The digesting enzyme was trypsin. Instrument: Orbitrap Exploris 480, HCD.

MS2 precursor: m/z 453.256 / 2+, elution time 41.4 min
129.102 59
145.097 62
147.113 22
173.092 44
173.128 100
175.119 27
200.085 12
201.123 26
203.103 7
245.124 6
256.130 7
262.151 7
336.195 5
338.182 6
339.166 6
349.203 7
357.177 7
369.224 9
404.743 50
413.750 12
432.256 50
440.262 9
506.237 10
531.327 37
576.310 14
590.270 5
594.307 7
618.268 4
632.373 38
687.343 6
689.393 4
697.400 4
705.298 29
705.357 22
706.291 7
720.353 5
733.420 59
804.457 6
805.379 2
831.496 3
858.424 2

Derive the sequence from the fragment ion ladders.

Neutral precursor mass: 904.497 Da, from m/z 453.256 at charge 2+.

y series (read from the C-terminus; start 19.018, water plus a proton):
y1 175.119: +156.101 = R
y2 262.151: +87.032 = S
y4 432.256: +170.105 = a mass that would fit A + V, or G + L/I
y5 531.327: +99.071 = V
y6 632.373: +101.046 = T
y7 733.420: +101.047 = T
y8 804.457: +71.037 = A
Subtract the last y ion from the whole peptide (MH+): 101.05 = T

What the steps support is TATTV{170.105}SR; they leave the rest open.

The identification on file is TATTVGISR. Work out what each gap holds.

GI weighs 170.106, for the gap of 170.105.
The peptide's calculated mass is 904.498 Da.

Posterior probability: 99%
Fragment annotation: {"175.119": "y1", "262.151": "y2", "432.256": "y4", "531.327": "y5", "632.373": "y6", "733.420": "y7", "804.457": "y8", "173.092": "b2", "245.124": "y2-NH3", "256.130": "b3-H2O", "357.177": "b4-H2O", "145.097": "a2", "173.128": "TV-CO internal", "201.123": "TV internal", "203.103": "TT internal"}